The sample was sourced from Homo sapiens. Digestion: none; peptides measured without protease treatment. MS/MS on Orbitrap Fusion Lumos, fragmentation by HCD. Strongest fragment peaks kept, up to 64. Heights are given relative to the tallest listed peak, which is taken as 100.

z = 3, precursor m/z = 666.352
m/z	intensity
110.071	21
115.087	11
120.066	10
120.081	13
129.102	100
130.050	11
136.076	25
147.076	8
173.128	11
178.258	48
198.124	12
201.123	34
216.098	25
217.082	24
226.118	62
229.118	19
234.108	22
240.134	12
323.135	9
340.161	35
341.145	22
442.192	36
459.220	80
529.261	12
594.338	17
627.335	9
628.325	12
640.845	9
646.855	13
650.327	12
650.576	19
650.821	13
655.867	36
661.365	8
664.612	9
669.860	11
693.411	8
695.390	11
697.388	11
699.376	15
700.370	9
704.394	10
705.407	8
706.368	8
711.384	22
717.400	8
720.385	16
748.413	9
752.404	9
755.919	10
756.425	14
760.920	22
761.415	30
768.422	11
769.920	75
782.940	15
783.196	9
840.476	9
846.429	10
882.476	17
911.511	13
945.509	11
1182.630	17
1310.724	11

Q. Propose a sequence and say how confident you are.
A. VEKGDVAFVKHQTVPQNT
Conf.: confident, 99%

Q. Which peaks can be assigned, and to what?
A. 120.066 y(1), 234.108 y(2), 459.220 y(4), 229.118 b(2), 529.261 b(5), 628.325 b(6), 846.429 b(8), 945.509 b(9), 669.860 b(12)²⁺, 720.385 b(13)²⁺, 769.920 b(14)²⁺, 882.476 b(16)²⁺, 216.098 y(2)-H2O, 217.082 y(2)-NH3, 442.192 y(4)-NH3, 640.845 y(11)-H2O²⁺, 711.384 b(13)-H2O²⁺, 760.920 b(14)-H2O²⁺, 201.123 a(2), 198.124 int(PQ-CO), 226.118 int(PQ), 340.161 int(PQN), 110.071 Imm-H, 120.081 Imm-F, 761.415 b(14)-H2O²⁺+i

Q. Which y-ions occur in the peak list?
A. y1, y2 and y4.

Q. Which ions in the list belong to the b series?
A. b2, b5, b6, b8, b9, b12, b13, b14 and b16.

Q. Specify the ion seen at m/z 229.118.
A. The ion observed at m/z 229.118 is b(2). It represents the first 2 residues (VE), charge 1+.

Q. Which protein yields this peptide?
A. Serotransferrin (TF, P02787), residues 544 to 561.